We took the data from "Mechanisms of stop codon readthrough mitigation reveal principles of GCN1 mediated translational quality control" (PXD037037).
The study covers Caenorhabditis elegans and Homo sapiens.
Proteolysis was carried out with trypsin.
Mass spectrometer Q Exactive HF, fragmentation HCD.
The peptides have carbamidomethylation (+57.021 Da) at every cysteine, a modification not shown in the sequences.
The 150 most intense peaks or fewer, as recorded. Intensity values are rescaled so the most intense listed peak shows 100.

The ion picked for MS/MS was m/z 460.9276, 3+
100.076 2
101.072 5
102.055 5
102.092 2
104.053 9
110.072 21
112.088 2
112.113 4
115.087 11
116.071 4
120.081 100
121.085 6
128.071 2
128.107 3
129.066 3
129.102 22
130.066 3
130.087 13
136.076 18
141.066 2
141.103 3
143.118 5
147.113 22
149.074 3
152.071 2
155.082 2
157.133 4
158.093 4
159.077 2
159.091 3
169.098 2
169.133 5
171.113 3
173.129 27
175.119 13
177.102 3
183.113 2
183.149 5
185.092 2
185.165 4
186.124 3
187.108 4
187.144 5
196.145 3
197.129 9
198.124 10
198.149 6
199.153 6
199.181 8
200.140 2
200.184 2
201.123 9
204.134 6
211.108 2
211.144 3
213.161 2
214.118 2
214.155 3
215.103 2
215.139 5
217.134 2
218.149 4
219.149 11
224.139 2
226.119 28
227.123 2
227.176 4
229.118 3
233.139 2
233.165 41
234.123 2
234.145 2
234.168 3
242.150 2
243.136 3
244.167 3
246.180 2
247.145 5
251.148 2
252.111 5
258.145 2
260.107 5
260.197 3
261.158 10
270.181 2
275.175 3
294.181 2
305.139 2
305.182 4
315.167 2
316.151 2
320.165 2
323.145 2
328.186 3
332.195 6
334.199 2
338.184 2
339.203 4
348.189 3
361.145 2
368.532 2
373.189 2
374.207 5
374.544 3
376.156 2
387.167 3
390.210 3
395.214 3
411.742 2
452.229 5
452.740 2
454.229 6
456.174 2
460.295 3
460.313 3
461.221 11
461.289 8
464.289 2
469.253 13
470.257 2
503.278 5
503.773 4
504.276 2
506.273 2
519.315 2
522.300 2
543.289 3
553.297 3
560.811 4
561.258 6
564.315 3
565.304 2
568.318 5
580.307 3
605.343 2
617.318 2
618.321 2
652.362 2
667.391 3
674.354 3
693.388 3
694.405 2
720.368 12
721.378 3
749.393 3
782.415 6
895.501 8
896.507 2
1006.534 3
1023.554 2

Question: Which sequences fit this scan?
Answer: FLPQLDVVHNAK
Estimated confidence: almost certain, 99%

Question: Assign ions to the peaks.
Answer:
m/z 101.072: imm Q
m/z 110.072: imm H
m/z 120.081: imm F
m/z 121.085: imm F iso1
m/z 129.102: y1-H2O
m/z 130.087: y1-NH3
m/z 147.113: y1
m/z 183.149: internal-LP-CO
m/z 187.108: internal-DV-CO
m/z 198.124: internal-PQ-CO
m/z 200.140: y2-H2O
m/z 201.123: y2-NH3
m/z 211.144: internal-LP
m/z 214.155: internal-QL-CO
m/z 215.103: internal-DV
m/z 218.149: y2
m/z 226.119: internal-PQ
m/z 227.123: internal-PQ iso1
m/z 229.118: internal-LD
m/z 233.165: a2
m/z 234.168: a2 iso1
m/z 242.150: internal-QL
m/z 252.111: internal-HN
m/z 261.158: b2
m/z 315.167: y3-NH3
m/z 323.145: internal-HNA
m/z 328.186: internal-LDV
m/z 332.195: y3
m/z 334.199: y6 2+
m/z 339.203: internal-LPQ
m/z 374.207: y10 3+
m/z 374.544: y10 3+ iso1
m/z 452.229: y4-NH3
m/z 454.229: internal-PQLD
m/z 469.253: y4
m/z 470.257: y4 iso1
m/z 503.278: y9-H2O 2+
m/z 503.773: y9-NH3 2+
m/z 504.276: y9-NH3 2+ iso1
m/z 553.297: internal-PQLDV
m/z 560.811: y10 2+
m/z 568.318: y5
m/z 652.362: internal-PQLDVV
m/z 667.391: y6
m/z 782.415: y7
m/z 895.501: y8
m/z 896.507: y8 iso1
m/z 1006.534: y9-NH3
m/z 1023.554: y9